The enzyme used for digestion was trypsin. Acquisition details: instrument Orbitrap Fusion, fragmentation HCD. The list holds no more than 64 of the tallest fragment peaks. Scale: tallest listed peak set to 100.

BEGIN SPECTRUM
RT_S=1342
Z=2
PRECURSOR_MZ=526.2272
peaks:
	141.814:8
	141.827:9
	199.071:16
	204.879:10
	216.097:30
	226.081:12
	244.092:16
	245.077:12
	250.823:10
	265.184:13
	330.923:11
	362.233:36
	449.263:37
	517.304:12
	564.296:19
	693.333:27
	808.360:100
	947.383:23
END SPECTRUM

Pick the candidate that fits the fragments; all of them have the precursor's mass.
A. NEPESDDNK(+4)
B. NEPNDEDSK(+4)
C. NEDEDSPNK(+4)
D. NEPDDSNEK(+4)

C, NEDEDSPNK(+4).

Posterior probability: 99%
Ions assigned:
y7	808.360
y4	449.263
y3	362.233
a2	216.097
y6	693.333
y5	564.296
b2	244.092
y2	265.184
b2-H2O	226.081
internal-ED	245.077